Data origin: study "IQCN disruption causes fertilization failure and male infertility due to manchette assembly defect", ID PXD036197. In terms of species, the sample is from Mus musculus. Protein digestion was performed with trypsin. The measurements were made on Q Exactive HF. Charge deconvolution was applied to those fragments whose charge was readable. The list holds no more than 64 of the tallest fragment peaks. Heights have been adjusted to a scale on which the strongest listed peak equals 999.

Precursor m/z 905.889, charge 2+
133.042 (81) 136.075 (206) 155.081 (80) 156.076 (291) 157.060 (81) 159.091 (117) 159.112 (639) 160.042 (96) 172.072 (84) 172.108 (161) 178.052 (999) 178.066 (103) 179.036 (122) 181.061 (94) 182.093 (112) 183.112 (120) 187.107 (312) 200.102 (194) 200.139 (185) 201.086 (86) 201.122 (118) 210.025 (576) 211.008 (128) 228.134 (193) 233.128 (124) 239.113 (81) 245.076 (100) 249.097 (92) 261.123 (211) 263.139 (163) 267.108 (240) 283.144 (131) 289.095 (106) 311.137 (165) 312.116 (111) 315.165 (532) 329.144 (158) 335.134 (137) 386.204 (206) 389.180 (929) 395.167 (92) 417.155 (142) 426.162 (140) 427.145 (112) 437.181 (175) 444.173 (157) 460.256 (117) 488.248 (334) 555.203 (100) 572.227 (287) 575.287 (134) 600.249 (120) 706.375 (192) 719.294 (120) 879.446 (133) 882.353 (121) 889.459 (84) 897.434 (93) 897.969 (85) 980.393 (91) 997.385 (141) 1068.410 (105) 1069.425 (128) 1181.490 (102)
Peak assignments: y1 +H 156.076; y4 +C[Carbamidomethyl]QQ 572.227; y5 +F 719.294; y6 +Y 882.353; y7 +D 997.385; y8 +A 1068.410; y9 +L 1181.490; b2 +SV 187.107; b3 +Q 315.165; b4 +A 386.204; y2-NH3 267.108; y3-NH3 395.167; y4-NH3 555.203; a2 159.112; internal QAE-H2O 311.137; internal QAE 329.144; internal C[Carbamidomethyl]QQ 417.155; internal DYF 426.162; internal QAED 444.173; imm. C(cam) 133.042; imm. Y 136.075
Candidate: SVQAEDLADYFC[Carbamidomethyl]QQH 0.99
PTMs: carbamidomethylation on C12
Backbone bonds with an ion: 10 of 14
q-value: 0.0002